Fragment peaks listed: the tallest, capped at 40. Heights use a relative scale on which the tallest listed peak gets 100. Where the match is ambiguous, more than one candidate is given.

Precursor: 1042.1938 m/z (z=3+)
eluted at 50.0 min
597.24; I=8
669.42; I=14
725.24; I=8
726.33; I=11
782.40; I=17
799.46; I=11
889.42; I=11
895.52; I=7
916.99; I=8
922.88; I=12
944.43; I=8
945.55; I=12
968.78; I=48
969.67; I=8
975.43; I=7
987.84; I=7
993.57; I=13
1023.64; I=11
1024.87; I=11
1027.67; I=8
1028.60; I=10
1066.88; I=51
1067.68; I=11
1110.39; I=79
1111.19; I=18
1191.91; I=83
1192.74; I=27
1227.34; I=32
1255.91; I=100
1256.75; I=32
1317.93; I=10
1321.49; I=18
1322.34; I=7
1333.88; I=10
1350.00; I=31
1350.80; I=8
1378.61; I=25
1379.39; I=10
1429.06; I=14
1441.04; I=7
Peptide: GPNTGGMGAYSPVPQISEETVRHAVETIVK [90%]
PTMs: none; Chemical formula: C135H218N38O45S; Monoisotopic mass: 3123.5659 Da; Bonds covered: 11 of 29; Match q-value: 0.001; Protein's organism: Bacillus subtilis; Measured neutral mass: 3123.560 Da; Residues whose order the peaks leave open: G1-N3, P12-V13, P14-T27, I28-K30
Assignments: 968.78 [y(17)++], 1066.88 [y(19)++], 1110.39 [y(20)++], 1191.91 [y(21)++], 1227.34 [y(22)++], 1255.91 [y(23)++], 1321.49 [y(24)++], 1350.00 [y(25)++], 1378.61 [y(26)++], 1429.06 [y(27)++], 922.88 [b(27)+++], 597.24 [b(7)-H2O], 725.24 [b(9)-H2O], 726.33 [b(9)-NH3], 975.43 [b(11)-H2O], 889.42 [b(10)-NH3 or b(26)+++], 993.57 [b(11) or b(29)+++]

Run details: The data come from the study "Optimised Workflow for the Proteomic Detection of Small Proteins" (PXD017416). The sample is from Bacillus subtilis subsp. subtilis str. 168. Recorded for this sample: strain: 168 trp+; material: cells (intracellular proteins); extract: Lys-C digest; method: LTQ Orbitrap Elite, CID. Dissociation method: CID. Fragment masses are of low resolution, good to about 0.5 m/z.